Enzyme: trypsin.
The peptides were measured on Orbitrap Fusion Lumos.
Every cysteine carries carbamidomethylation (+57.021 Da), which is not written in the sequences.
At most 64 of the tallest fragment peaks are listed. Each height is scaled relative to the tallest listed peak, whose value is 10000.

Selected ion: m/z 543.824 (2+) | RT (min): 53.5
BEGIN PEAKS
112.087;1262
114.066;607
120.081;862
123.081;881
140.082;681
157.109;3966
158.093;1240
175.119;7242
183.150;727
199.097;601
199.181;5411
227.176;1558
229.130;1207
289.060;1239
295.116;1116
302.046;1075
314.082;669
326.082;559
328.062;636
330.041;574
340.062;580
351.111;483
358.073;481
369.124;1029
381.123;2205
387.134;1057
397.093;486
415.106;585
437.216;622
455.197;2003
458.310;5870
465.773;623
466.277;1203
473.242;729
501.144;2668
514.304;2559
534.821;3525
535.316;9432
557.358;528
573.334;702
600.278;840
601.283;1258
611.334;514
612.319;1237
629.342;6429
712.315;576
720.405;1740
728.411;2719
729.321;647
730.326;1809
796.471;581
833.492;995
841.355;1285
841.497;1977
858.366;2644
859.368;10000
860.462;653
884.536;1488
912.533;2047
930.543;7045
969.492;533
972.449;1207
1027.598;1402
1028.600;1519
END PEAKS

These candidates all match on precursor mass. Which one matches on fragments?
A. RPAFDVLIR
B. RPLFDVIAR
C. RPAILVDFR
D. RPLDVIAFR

Select B (RPLFDVIAR).

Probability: 99%
Fragment ions:
m/z 175.119: y1+
m/z 458.310: y4+
m/z 573.334: y5+
m/z 720.405: y6+
m/z 833.492: y7+
m/z 930.543: y8+
m/z 465.773: y8++
m/z 629.342: b5+
m/z 728.411: b6+
m/z 841.497: b7+
m/z 912.533: b8+
m/z 157.109: y1-H2O+
m/z 158.093: y1-NH3+
m/z 229.130: y2-NH3+
m/z 611.334: b5-H2O+
m/z 612.319: b5-NH3+
m/z 884.536: a8+
m/z 534.821: precursor-H2O++
m/z 535.316: precursor-NH3++
m/z 473.242: internal-PLFD
m/z 112.087: imm. R-NH3
m/z 120.081: imm. F